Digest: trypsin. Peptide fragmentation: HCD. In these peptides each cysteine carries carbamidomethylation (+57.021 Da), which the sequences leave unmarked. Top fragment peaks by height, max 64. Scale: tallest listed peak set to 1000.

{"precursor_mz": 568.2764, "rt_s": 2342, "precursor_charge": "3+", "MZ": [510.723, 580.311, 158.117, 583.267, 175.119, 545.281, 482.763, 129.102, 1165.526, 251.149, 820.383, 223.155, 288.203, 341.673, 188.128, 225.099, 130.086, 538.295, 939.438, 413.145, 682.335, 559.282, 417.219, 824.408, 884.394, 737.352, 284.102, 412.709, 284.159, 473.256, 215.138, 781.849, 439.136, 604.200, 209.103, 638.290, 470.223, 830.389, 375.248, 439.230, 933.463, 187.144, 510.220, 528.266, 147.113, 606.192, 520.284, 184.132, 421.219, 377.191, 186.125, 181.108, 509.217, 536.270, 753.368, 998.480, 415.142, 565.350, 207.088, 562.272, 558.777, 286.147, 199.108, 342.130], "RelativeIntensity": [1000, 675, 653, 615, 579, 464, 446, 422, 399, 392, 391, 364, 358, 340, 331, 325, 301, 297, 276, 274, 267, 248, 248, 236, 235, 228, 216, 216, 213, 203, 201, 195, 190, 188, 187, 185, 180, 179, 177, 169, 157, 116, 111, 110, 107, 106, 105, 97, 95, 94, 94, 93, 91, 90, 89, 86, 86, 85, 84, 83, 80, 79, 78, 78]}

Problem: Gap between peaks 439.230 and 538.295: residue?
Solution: The separation is 99.065, consistent with valine (V) at residue mass 99.068.

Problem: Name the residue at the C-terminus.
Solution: It is arginine (R).

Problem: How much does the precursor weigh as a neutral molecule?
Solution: 1701.807 Da [(m/z − 1.00728) × 3].

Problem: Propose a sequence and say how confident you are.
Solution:
#1 HSTIVPEN(+0.98)AAHQGANR	near certain, 99%

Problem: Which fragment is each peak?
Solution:
mz,ion
175.119,y1
207.088,b2-H2O
225.099,b2
341.673,y6(2+)
342.130,int(PEN(+0.98))
377.191,y7(2+)
412.709,y8(2+)
417.219,y4
421.219,b4-H2O
439.230,b4
470.223,y9(2+)
520.284,b5-H2O
538.295,b5
545.281,y5
562.272,p-H2O(3+)
583.267,y11(2+)
682.335,y6
753.368,y7
824.408,y8
939.438,y9
1165.526,y11

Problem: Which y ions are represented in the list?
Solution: y1, y4, y5, y6, y7, y8, y9 and y11.

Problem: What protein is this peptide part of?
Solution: Endoribonuclease Dicer (DICER1, Q9UPY3), residues 1124 to 1139.